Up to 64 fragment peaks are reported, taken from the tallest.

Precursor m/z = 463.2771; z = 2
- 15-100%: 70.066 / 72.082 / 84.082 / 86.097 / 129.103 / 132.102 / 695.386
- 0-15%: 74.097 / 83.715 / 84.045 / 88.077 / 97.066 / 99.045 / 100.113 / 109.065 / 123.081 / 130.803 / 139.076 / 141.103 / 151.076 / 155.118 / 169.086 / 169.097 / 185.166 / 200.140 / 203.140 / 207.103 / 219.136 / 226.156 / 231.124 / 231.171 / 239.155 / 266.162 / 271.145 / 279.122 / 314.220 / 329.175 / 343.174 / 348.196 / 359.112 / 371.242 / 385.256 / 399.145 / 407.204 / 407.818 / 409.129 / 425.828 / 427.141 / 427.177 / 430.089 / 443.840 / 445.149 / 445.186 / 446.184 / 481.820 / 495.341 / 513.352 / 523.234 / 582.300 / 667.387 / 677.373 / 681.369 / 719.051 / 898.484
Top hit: KHSASALVL
Assignment confidence: firm
Cleavages seen: 4 of 8 | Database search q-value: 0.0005 | From protein: Short transient receptor potential channel 4-associated protein (TRPC4AP, Q8TEL6) | Protein's organism: Homo sapiens | Measured neutral mass: 924.540 Da | Order taken from the database: K1-H2, S3-A6
Peak assignments: 72.082 is imm(V), 84.082 is imm(K-NH3), 86.097 is imm(L/I), 132.102 is y1, 231.171 is y2, 266.162 is b2, 348.196 is b7^2, 407.204 is b4-NH3, 582.300 is b6, 667.387 is a7, 677.373 is b7-H2O, 695.386 is b7

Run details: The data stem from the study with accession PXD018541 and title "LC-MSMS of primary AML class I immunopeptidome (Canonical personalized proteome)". The biological material was derived from Homo sapiens. The study sought tumor-specific antigens for an anti-leukemia vaccine by deep profiling of MHC class I-presented peptides from primary acute myeloid leukemia samples of 19 patients. Immunopeptidomes were searched against personalized canonical proteomes derived from each patient's RNA sequencing. One patient sample was expanded as a xenograft tumor in immunodeficient mice. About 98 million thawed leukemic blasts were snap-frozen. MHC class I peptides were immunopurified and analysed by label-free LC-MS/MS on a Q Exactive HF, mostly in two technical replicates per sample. Experimental condition: material: leukemic blasts; clinical group: acute myeloid leukemia; extract: MHC class I peptides. Proteolytic digestion was not part of the sample preparation. Acquired on Q Exactive HF.